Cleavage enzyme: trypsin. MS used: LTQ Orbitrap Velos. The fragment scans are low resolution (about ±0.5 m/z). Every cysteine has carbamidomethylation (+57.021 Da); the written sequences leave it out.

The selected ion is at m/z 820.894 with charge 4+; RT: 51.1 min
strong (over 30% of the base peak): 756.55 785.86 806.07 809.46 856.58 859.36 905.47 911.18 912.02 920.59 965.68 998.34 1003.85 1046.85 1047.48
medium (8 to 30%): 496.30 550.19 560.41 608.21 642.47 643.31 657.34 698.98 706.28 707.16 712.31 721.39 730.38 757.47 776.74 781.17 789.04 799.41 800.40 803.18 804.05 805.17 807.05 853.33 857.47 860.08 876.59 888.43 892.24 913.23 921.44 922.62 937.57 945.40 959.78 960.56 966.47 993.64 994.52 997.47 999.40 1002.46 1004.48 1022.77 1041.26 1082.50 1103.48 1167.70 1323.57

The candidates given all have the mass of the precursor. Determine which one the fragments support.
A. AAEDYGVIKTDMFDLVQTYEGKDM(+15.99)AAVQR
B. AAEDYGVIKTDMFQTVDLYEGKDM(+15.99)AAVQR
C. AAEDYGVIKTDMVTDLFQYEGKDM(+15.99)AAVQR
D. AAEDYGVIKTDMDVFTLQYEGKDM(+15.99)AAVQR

Choice B (AAEDYGVIKTDMFQTVDLYEGKDM(+15.99)AAVQR).

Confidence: 0.99
Annotation:
y9++	496.30
b5+	550.19
y11++	642.47
y12++	698.98
b7+	706.28
b13++	721.39
y13++	756.55
b14++	785.86
y14++	806.07
y15++	856.58
y22+++	859.36
b16-H2O++	876.59
y24+++	911.18
y16++	920.59
y25+++	965.68
y26+++	1003.85
y27+++	1046.85
y10-NH3+	1103.48
y20++	1167.70